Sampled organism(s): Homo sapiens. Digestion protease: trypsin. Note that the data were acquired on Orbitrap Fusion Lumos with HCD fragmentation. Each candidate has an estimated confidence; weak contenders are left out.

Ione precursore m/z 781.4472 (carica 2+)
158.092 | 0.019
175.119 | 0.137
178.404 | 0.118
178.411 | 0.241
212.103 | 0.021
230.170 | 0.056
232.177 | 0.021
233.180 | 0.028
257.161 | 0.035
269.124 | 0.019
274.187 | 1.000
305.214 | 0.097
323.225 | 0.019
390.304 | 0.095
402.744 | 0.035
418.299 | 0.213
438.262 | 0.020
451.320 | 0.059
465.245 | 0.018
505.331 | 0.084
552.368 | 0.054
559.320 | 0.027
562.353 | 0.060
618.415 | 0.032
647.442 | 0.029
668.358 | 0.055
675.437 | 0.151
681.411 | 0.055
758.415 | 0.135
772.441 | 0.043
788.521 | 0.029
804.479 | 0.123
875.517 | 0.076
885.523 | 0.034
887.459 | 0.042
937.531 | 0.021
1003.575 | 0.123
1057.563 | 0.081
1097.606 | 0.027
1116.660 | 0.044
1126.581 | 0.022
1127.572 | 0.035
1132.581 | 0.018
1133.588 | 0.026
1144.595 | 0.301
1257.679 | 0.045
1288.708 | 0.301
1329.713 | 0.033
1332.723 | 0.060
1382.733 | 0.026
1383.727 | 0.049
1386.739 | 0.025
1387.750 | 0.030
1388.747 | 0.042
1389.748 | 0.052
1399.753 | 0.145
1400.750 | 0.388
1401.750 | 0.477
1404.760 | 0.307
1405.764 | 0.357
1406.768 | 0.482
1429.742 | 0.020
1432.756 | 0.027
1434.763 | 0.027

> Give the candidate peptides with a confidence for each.
[TMTpro]-ISGIEAQLGDVR
Probability correct: 99%

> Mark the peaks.
158.092 (y1-NH3+), 175.119 (y1+), 257.161 (y2-NH3+), 274.187 (y2+), 305.214 (tag ion), 390.304 (a1+), 418.299 (b1+), 505.331 (b2+), 559.320 (y5+), 562.353 (b3+), 647.442 (a4+), 675.437 (b4+), 758.415 (y7+), 772.441 (precursor-H2O++), 804.479 (b5+), 875.517 (b6+), 887.459 (y8+), 1003.575 (b7+), 1057.563 (y10+), 1116.660 (b8+), 1126.581 (y11-H2O+), 1127.572 (y11-NH3+), 1144.595 (y11+), 1288.708 (b10+)

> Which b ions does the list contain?
b1, b2, b3, b4, b5, b6, b7, b8 and b10.

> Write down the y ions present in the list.
y1, y2, y5, y7, y8, y10 and y11.

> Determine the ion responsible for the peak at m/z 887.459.
It is y8+ at m/z 887.459: the last 8 residues (EAQLGDVR), charge 1+.

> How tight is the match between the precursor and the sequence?
m/z calculated: 781.4471. Resulting error: +0.2 ppm.